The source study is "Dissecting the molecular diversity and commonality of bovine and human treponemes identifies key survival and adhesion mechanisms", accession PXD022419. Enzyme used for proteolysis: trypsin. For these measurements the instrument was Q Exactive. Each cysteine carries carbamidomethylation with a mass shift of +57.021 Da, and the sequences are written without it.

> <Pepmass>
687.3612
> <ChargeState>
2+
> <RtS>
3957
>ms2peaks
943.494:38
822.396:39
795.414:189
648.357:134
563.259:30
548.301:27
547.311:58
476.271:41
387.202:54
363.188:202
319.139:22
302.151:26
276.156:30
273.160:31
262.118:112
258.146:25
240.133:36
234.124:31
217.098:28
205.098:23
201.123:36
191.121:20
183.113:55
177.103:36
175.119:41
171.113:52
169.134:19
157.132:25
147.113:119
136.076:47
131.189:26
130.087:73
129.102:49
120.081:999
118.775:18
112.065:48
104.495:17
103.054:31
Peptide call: LGFNFFTAISEK (firm, 99%)
PTMs: none; Elemental formula: C66H96N14O18; Monoisotopic mass: 1372.7027 Da; Precursor mass error: +3.7 ppm; Explained intensity: 73%; Bond coverage: 7 of 11; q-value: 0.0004; Source protein: PD-(D/E)XK nuclease superfamily protein (TPE_0471, S5ZK66); Observed mass: 1372.708 Da; Order taken from the database: L1-G2, F3-F6
Labelled peaks: [(147.113, "y1"), (276.156, "y2"), (363.188, "y3"), (476.271, "y4"), (547.311, "y5"), (648.357, "y6"), (171.113, "b2"), (129.102, "y1-18"), (130.087, "y1-17"), (258.146, "y2-18"), (177.103, "internal-GF-28"), (183.113, "internal-IS-18"), (201.123, "internal-IS"), (205.098, "internal-GF"), (234.124, "internal-FN-28"), (262.118, "internal-FN"), (319.139, "internal-GFN"), (120.081, "imm. F")]